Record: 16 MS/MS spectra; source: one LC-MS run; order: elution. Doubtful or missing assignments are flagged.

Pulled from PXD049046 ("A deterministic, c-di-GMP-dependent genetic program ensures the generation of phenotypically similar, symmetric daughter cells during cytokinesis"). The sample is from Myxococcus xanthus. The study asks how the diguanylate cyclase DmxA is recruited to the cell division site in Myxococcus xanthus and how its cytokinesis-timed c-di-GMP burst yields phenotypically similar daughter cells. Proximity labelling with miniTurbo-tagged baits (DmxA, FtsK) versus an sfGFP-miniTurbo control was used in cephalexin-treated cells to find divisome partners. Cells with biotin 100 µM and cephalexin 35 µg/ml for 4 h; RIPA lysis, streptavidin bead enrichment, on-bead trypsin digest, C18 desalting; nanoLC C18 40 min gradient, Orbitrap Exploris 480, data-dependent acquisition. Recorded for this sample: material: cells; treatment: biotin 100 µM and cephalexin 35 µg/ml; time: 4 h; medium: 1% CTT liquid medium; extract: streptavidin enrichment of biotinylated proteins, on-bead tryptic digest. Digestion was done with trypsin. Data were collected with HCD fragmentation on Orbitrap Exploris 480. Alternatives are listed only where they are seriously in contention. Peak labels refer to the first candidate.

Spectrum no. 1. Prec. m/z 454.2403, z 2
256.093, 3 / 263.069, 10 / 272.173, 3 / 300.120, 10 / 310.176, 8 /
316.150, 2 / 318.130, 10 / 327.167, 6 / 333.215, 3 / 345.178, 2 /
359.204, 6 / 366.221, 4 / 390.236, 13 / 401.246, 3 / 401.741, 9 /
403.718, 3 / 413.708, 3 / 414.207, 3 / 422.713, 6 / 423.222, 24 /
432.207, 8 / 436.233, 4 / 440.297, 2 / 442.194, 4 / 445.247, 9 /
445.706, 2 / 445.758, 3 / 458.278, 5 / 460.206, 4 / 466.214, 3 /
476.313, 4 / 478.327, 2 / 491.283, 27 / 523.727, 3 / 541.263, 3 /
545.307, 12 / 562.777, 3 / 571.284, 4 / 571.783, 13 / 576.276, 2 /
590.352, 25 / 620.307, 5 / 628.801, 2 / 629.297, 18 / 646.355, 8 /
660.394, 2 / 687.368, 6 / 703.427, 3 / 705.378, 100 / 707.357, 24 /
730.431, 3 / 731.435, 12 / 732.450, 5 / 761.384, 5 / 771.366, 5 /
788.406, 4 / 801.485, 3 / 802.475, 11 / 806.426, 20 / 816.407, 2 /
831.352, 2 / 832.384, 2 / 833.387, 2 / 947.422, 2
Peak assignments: 333.215 -> y(3), 390.236 -> y(4), 491.283 -> y(5), 590.352 -> y(6), 705.378 -> y(7), 806.426 -> y(8), 403.718 -> y(8)²⁺, 318.130 -> b(3), 687.368 -> y(7)-H2O, 300.120 -> b(3)-H2O, 316.150 -> TDV internal, 345.178 -> VTGS internal
Candidate: TTDVTGSVK, probability 99%
Mass error: +0.2 ppm
Probable second peptide in the scan: M[Oxidation]DTSVSPR (2+), giving 263.069 -> b(2), 272.173 -> y(2), 359.204 -> y(3), 545.307 -> y(5), 646.355 -> y(6), 761.384 -> y(7)

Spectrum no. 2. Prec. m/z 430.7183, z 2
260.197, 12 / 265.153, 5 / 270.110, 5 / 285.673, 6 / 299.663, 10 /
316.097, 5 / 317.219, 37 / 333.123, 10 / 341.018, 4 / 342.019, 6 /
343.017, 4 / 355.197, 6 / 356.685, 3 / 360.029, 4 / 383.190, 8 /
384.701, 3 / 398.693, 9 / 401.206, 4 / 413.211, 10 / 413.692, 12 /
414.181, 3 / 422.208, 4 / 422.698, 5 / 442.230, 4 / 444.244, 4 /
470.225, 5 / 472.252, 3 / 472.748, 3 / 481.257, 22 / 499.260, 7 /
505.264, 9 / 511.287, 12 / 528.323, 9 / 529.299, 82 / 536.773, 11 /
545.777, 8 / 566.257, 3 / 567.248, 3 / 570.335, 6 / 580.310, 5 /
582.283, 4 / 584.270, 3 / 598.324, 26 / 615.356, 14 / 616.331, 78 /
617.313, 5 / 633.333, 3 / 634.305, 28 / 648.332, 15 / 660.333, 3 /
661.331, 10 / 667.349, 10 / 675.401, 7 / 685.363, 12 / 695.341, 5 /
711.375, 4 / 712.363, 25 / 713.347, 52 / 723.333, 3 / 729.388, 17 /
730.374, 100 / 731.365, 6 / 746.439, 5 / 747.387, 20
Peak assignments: 260.197 -> y(2), 317.219 -> y(3), 729.388 -> y(7), 333.123 -> b(3), 511.287 -> y(5)-NH3, 598.324 -> y(6)-NH3, 299.663 -> y(6)-NH3²⁺, 711.375 -> y(7)-H2O, 712.363 -> y(7)-NH3, 356.685 -> y(7)-NH3²⁺, 316.097 -> b(3)-NH3, 422.208 -> precursor-NH3²⁺
Candidate: MNSPNGLK, probability 99%
Mass error: -0.2 ppm

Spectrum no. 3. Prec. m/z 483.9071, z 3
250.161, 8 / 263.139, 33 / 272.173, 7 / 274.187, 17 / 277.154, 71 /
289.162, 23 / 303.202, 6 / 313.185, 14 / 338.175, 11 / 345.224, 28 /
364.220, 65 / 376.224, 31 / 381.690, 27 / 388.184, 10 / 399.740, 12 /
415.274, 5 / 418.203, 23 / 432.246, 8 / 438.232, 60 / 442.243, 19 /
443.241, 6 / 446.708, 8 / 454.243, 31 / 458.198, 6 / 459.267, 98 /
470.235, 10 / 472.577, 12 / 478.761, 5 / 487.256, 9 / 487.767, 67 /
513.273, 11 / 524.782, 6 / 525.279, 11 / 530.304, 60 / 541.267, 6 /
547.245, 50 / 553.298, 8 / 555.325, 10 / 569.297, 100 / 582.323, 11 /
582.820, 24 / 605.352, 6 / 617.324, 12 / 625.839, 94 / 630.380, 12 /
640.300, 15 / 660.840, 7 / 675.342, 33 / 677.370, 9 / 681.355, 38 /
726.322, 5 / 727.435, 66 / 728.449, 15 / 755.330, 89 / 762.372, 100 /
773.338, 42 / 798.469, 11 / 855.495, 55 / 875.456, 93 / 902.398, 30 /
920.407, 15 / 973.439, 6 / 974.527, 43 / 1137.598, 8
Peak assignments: 274.187 -> y(2), 345.224 -> y(3), 459.267 -> y(4), 530.304 -> y(5), 677.370 -> y(6), 617.324 -> y(11)²⁺, 660.840 -> y(12)²⁺, 773.338 -> b(7), 920.407 -> b(8), 442.243 -> y(4)-NH3, 513.273 -> y(5)-NH3, 388.184 -> y(7)-NH3²⁺, 454.243 -> b(4)-H2O, 525.279 -> b(5)-H2O, 263.139 -> b(5)-H2O²⁺, 640.300 -> b(6)-H2O, 755.330 -> b(7)-H2O, 902.398 -> b(8)-H2O, 973.439 -> b(9)-H2O, 458.198 -> RADD internal
Candidate: ESVRADDFANAVR, probability 99%
Mass error: -0.9 ppm
Probable second peptide in the scan: AQIYVLSKEEGGR (3+), giving 289.162 -> y(3), 313.185 -> b(3), 418.203 -> y(4), 547.245 -> y(5), 675.342 -> y(6), 762.372 -> y(7), 875.456 -> y(8), 974.527 -> y(9)

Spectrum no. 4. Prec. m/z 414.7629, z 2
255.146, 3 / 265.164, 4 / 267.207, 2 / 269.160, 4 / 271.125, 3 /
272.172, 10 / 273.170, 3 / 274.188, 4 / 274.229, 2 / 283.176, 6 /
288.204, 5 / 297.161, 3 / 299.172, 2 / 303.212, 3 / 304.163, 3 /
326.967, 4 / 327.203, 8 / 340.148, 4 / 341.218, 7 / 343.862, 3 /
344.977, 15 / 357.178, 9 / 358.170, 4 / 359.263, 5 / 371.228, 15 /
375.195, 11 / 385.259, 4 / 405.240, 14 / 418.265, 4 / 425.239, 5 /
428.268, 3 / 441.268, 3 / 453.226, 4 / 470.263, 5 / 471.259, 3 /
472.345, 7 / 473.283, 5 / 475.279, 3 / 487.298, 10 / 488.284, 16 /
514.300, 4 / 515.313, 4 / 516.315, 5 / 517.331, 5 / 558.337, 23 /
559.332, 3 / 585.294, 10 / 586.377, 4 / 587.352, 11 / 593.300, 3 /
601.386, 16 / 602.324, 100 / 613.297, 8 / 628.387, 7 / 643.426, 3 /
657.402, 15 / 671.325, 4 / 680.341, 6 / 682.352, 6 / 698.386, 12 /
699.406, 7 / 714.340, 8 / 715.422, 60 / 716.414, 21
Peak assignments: 359.263 -> y(3), 472.345 -> y(4), 601.386 -> y(5), 715.422 -> y(6), 357.178 -> b(3), 470.263 -> b(4), 340.148 -> b(3)-NH3, 453.226 -> b(4)-NH3
Candidate: LNELIVK, probability 90%
Mass error: -0.5 ppm | Protein: ATP-dependent Clp protease proteolytic subunit 2 (clpP2, Q9X5N0) | Residues: 152-158

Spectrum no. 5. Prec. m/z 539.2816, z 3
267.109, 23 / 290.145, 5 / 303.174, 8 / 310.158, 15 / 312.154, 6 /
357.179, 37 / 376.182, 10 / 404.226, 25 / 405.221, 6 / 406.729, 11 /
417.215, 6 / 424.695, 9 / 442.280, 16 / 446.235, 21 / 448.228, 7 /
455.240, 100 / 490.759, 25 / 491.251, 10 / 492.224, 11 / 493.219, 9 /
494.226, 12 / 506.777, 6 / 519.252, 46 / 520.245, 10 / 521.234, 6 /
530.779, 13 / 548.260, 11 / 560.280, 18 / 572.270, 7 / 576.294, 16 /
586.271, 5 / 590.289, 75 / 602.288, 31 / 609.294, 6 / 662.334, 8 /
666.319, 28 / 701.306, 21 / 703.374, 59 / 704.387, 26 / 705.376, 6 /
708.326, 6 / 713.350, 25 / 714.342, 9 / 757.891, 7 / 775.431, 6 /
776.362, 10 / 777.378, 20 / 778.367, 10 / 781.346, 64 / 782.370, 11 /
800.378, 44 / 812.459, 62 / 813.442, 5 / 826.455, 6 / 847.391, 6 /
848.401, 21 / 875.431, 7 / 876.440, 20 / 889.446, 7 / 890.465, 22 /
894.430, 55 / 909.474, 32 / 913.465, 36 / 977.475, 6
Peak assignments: 303.174 -> y(3), 404.226 -> y(4), 519.252 -> y(5), 590.289 -> y(6), 703.374 -> y(7), 701.306 -> b(7), 800.378 -> b(8), 913.465 -> b(9), 572.270 -> y(6)-H2O, 506.777 -> y(10)-H2O²⁺, 312.154 -> b(3)-NH3, 782.370 -> b(8)-H2O, 448.228 -> b(9)-H2O²⁺
Candidate: AKEEGADVIIADTAGR, probability 45% or AKEEGADVLIADTAGR, probability 45%
Leucine and isoleucine cannot be told apart here.
Probable second peptide in the scan: ALLDGYAAER (2+), giving 446.235 -> y(4), 609.294 -> y(5), 666.319 -> y(6), 781.346 -> y(7), 894.430 -> y(8)

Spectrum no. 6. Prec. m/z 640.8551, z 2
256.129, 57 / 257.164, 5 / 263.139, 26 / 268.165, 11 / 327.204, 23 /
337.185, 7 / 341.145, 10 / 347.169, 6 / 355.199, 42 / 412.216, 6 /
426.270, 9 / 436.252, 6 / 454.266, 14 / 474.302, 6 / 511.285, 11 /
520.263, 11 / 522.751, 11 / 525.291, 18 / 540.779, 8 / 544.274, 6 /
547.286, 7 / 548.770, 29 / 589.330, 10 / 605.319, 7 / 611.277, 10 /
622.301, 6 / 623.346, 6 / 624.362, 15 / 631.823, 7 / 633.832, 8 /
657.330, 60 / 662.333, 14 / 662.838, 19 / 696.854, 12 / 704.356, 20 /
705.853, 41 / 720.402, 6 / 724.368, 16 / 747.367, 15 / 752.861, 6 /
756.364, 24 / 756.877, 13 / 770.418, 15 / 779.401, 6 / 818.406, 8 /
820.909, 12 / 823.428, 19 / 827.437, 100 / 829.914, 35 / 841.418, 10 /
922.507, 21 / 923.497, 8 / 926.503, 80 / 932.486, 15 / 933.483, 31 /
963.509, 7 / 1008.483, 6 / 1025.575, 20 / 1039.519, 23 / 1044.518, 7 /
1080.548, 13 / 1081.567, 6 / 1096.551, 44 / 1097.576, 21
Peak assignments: 347.169 -> y(3), 657.330 -> y(6), 770.418 -> y(7), 827.437 -> y(8), 926.503 -> y(9), 1025.575 -> y(10), 256.129 -> b(3), 355.199 -> b(4), 454.266 -> b(5), 511.285 -> b(6), 624.362 -> b(7), 337.185 -> b(4)-H2O, 436.252 -> b(5)-H2O, 327.204 -> a(4), 426.270 -> a(5), 268.165 -> PAV internal
Candidate: SPAVVGLPNVDGR, probability 90%
Mass error: +5.6 ppm | Protein: Glucose dehydrogenase (BHS09_10355, A0AAE6FXT9) | Residues: 206-218

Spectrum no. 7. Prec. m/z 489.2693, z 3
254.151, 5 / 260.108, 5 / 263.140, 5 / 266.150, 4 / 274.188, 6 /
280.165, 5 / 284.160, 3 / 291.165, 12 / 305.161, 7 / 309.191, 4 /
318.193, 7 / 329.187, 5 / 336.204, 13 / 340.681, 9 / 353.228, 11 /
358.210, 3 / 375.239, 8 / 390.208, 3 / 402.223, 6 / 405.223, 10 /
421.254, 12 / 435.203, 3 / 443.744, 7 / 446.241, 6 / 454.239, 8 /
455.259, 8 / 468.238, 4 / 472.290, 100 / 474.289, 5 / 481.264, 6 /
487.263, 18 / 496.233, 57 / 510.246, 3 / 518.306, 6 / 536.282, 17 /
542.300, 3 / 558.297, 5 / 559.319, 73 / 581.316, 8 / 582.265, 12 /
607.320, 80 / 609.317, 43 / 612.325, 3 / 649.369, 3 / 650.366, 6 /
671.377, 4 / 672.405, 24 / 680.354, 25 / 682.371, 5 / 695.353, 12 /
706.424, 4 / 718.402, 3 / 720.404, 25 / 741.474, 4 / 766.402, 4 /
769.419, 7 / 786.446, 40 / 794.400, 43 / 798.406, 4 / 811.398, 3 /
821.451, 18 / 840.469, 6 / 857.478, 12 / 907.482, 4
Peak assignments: 274.188 -> y(2), 375.239 -> y(3), 472.290 -> y(4), 559.319 -> y(5), 280.165 -> y(5)²⁺, 672.405 -> y(6), 786.446 -> y(7), 857.478 -> y(8), 336.204 -> b(3), 496.233 -> b(4), 609.317 -> b(5), 305.161 -> b(5)²⁺, 680.354 -> b(6), 340.681 -> b(6)²⁺, 794.400 -> b(7), 907.482 -> b(8), 454.239 -> b(8)²⁺, 358.210 -> y(3)-NH3, 455.259 -> y(4)-NH3, 542.300 -> y(5)-NH3, 769.419 -> y(7)-NH3, 840.469 -> y(8)-NH3, 318.193 -> b(3)-H2O, 468.238 -> a(4), 766.402 -> a(7), 260.108 -> VC[Carbamidomethyl] internal
Candidate: HVVC[Carbamidomethyl]IANLSPTVR, probability 99%
Mass error: -0.7 ppm | Protein: 1,4-alpha-glucan branching enzyme GlgB (glgB, Q1D654) | Residues: 658-670
Probable second peptide in the scan: GTTIADFVR (2+), giving 421.254 -> y(3), 536.282 -> y(4), 607.320 -> y(5), 720.404 -> y(6), 821.451 -> y(7)

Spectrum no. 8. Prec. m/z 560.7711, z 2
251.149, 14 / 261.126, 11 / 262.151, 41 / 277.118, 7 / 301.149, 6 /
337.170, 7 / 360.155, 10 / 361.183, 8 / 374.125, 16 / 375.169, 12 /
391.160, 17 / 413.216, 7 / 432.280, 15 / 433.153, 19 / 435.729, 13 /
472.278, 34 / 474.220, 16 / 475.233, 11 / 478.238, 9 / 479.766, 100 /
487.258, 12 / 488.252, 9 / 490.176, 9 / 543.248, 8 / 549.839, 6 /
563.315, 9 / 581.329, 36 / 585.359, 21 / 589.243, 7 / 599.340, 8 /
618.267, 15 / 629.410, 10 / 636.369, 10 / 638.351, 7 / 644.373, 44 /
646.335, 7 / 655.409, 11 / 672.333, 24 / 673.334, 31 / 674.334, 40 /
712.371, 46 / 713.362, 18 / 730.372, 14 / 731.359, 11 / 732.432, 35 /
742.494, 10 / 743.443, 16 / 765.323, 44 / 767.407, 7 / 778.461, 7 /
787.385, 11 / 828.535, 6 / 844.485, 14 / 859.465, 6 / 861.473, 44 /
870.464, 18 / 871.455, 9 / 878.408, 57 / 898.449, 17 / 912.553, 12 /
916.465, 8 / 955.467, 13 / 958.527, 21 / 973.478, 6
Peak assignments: 391.160 -> y(3), 765.323 -> y(6), 878.408 -> y(7), 599.340 -> b(5), 730.372 -> b(6), 916.465 -> b(7), 973.478 -> b(8), 581.329 -> b(5)-H2O, 712.371 -> b(6)-H2O, 713.362 -> b(6)-NH3, 898.449 -> b(7)-H2O, 955.467 -> b(8)-H2O, 478.238 -> b(8)-H2O²⁺, 375.169 -> KDM internal, 433.153 -> DMW internal, 488.252 -> LKDM internal, 490.176 -> DMWG internal
Candidate: ELLKDMWGE, probability 99%
Mass error: +0.5 ppm

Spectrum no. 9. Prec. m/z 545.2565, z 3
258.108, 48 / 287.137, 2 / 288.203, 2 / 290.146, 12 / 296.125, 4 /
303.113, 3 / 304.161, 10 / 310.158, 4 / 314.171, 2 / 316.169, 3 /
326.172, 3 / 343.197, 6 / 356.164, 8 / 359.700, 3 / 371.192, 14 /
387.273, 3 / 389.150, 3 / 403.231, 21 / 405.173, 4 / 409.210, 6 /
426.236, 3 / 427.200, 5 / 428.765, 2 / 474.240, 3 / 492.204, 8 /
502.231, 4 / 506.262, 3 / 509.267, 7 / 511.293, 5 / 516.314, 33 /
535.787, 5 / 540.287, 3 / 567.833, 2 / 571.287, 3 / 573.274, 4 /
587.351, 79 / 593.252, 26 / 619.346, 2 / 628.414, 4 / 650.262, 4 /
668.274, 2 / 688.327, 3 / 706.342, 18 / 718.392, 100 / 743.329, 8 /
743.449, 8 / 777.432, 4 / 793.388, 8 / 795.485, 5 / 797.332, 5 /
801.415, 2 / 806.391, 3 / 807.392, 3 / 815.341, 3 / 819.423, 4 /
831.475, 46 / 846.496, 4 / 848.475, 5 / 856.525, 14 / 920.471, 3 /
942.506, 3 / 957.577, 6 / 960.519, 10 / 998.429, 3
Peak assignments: 290.146 -> y(2), 405.173 -> y(3), 492.204 -> y(4), 593.252 -> y(5), 706.342 -> y(6), 819.423 -> y(7), 668.274 -> b(6), 815.341 -> b(7), 688.327 -> y(6)-H2O, 801.415 -> y(7)-H2O, 650.262 -> b(6)-H2O, 797.332 -> b(7)-H2O
Candidate: TYTC[Carbamidomethyl]AAFLLTSDDR, probability 90%
Mass error: +1.4 ppm
Probable second peptide in the scan: GAELMALVER (2+), giving 258.108 -> b(3), 304.161 -> y(2), 371.192 -> b(4), 403.231 -> y(3), 502.231 -> b(5), 516.314 -> y(4), 573.274 -> b(6), 587.351 -> y(5), 718.392 -> y(6), 831.475 -> y(7), 960.519 -> y(8)

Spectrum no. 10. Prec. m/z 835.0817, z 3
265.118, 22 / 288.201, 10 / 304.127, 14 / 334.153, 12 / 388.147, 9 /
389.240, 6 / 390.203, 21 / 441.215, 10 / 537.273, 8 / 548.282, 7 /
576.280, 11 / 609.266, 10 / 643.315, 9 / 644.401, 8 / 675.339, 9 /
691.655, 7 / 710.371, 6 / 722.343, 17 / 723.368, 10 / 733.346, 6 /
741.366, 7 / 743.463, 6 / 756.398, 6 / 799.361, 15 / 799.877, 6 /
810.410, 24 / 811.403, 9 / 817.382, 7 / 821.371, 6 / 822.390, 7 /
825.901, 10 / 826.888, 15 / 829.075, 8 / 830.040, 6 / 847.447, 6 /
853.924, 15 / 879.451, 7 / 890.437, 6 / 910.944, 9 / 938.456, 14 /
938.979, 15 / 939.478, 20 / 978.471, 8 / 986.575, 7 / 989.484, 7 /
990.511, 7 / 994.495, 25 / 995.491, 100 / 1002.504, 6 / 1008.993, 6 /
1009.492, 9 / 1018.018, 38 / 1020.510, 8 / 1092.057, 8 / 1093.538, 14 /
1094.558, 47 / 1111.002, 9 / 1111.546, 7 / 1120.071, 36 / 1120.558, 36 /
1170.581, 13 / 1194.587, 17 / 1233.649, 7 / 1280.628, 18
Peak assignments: 389.240 -> y(3), 644.401 -> y(6), 743.463 -> y(7), 986.575 -> y(10), 1233.649 -> y(12), 853.924 -> y(16)²⁺, 938.979 -> y(18)²⁺, 1018.018 -> y(20)²⁺, 1120.071 -> y(22)²⁺, 1170.581 -> y(23)²⁺, 265.118 -> b(2), 1009.492 -> y(20)-NH3²⁺, 1111.546 -> y(22)-NH3²⁺, 304.127 -> b(3)-H2O, 609.266 -> b(6)-H2O, 829.075 -> precursor-H2O³⁺, 939.478 -> y(18)²⁺ iso1
Candidate: YTGFGTGIC[Carbamidomethyl]QGKSC[Carbamidomethyl]TAAVAALLEK, probability 90%
Mass error: -0.6 ppm | Protein: Sarcosine oxidase, beta subunit family protein (MXAN_3963, Q1D5D0) | Residues: 34-57

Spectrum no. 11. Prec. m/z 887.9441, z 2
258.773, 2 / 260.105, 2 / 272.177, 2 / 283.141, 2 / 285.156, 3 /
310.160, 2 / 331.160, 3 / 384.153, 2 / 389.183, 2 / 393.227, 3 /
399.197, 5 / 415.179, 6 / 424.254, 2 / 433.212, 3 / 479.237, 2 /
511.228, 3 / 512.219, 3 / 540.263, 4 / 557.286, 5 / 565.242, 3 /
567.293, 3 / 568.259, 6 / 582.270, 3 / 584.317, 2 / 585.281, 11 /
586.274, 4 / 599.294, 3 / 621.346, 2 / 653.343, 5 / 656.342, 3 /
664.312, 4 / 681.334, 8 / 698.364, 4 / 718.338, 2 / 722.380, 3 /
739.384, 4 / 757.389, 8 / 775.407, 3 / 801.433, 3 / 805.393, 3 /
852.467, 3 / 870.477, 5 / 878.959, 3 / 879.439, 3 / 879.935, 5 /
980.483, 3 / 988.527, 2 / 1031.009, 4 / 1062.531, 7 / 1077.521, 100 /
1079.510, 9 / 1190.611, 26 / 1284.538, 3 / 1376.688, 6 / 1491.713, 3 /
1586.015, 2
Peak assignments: 393.227 -> y(3), 621.346 -> y(5), 722.380 -> y(6), 980.483 -> y(8), 1077.521 -> y(9), 1190.611 -> y(10), 1376.688 -> y(11), 285.156 -> b(3), 399.197 -> b(4), 585.281 -> b(5), 698.364 -> b(6), 568.259 -> b(5)-NH3, 681.334 -> b(6)-NH3, 557.286 -> a(5), 879.439 -> precursor-NH3²⁺, 879.935 -> precursor-NH3²⁺ iso1
Candidate: AVNNWLPEETVEAFR, probability 99%
Mass error: +2.8 ppm | Protein: Isocitrate dehydrogenase (NADP(+)) (agmL, Q846U1) | Residues: 73-87

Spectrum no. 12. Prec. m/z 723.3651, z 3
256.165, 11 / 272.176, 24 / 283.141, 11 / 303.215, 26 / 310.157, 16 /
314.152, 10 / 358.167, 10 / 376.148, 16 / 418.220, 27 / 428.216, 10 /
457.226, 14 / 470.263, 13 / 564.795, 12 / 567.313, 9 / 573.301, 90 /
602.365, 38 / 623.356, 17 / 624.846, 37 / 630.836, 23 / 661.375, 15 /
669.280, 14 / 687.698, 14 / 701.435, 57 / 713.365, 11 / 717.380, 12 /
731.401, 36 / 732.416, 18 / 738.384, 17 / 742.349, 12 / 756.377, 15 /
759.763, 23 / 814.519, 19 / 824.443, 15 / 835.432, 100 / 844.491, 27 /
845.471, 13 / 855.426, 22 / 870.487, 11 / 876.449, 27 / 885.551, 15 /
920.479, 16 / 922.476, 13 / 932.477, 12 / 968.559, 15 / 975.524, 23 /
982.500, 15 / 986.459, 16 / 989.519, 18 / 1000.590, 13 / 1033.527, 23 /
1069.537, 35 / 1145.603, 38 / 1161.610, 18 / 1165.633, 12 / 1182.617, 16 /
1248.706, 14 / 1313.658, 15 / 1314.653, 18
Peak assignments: 623.356 -> y(5), 738.384 -> y(6), 835.432 -> y(7), 418.220 -> y(7)²⁺, 982.500 -> y(8), 1069.537 -> y(9), 1182.617 -> y(10), 1313.658 -> y(11), 855.426 -> b(9), 986.459 -> b(10), 1314.653 -> y(11) iso1
Candidate: IEGSPSNAVMLSFPDSVYVR, probability 90%
Mass error: +5.3 ppm

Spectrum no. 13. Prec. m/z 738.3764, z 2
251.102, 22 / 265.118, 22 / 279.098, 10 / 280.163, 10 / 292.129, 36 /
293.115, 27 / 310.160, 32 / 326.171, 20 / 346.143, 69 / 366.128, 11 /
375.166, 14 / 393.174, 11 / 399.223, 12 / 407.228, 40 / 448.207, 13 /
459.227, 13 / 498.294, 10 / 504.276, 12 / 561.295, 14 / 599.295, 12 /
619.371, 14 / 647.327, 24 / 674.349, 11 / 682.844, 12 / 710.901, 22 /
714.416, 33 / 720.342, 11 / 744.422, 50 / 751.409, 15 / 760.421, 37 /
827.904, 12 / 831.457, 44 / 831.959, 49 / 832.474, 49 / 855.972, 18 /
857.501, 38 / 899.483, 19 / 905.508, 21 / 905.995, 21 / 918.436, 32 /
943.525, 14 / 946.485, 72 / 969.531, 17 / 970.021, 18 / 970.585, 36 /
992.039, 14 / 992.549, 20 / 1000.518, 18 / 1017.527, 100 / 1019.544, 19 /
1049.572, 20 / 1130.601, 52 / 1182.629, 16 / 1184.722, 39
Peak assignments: 760.421 -> y(6), 831.457 -> y(7), 946.485 -> y(8), 1017.527 -> y(9), 1130.601 -> y(10), 346.143 -> b(3), 459.227 -> b(4), 407.228 -> y(7)-H2O²⁺, 399.223 -> DVLA internal
Candidate: MDVLADALTEELR, probability 99%
Mass error: +3.0 ppm | Protein: SDR family NAD(P)-dependent oxidoreductase (HNV28_06925, A0A7Y4MR22) | Residues: 803-815

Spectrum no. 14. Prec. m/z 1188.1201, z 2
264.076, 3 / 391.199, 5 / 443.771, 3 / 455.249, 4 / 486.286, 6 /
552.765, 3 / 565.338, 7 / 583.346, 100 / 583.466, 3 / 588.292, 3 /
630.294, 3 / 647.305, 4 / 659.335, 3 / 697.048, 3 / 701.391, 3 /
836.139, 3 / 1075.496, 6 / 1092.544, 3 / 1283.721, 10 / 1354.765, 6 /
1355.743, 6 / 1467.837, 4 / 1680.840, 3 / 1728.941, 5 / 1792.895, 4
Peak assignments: 486.286 -> y(4), 583.346 -> y(5), 1283.721 -> y(11), 1354.765 -> y(12), 1467.837 -> y(13), 1728.941 -> y(15), 391.199 -> b(3), 647.305 -> b(6), 1792.895 -> b(16), 565.338 -> y(5)-H2O, 630.294 -> b(6)-NH3, 1075.496 -> b(10)-NH3, 701.391 -> PDYVLI internal
Candidate: YLNAGQTC[Carbamidomethyl]IAPDYVLIPPELK, probability 90%
Mass error: +0.6 ppm

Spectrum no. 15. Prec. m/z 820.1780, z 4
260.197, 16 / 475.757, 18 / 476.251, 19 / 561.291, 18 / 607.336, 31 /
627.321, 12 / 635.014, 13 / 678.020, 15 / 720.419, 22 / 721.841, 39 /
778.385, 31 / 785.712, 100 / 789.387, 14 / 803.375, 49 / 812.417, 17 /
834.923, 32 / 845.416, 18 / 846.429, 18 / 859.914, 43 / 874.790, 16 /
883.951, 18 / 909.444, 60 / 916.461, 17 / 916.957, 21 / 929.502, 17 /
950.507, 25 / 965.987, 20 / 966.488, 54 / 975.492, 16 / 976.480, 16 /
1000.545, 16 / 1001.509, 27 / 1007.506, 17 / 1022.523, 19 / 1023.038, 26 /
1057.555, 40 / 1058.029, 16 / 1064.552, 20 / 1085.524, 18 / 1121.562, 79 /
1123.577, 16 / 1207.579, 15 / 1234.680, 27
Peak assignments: 260.197 -> y(2), 607.336 -> y(5), 950.507 -> y(8), 475.757 -> y(8)²⁺, 1007.506 -> y(9), 1064.552 -> y(10), 1121.562 -> y(11), 561.291 -> y(11)²⁺, 845.416 -> y(24)³⁺, 909.444 -> b(17)²⁺, 965.987 -> b(18)²⁺, 1022.523 -> b(19)²⁺, 1000.545 -> y(10)-CH4SO
Candidate: VIYPGLTSHPDHATAQELLLGGGPM[Oxidation]VAFEIK, probability 90%
Mass error: -0.7 ppm | Protein: Cys/Met metabolism PLP-dependent enzyme (MXAN_1955, Q1DAY0) | Residues: 282-312

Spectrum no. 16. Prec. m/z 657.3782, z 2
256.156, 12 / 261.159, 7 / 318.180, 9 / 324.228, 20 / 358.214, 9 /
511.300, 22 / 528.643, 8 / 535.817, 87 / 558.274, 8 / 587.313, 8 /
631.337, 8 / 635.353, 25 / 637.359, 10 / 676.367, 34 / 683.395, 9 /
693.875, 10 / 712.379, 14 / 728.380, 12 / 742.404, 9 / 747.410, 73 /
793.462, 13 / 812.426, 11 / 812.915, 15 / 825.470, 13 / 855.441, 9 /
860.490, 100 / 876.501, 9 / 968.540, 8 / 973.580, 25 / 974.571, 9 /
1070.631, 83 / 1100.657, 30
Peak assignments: 676.367 -> y(6), 747.410 -> y(7), 860.490 -> y(8), 973.580 -> y(9), 1070.631 -> y(10), 535.817 -> y(10)²⁺, 587.313 -> y(5)-H2O, 324.228 -> PLL internal
Candidate: SGVPLLAAMDIVK, probability 90%
Mass error: -0.5 ppm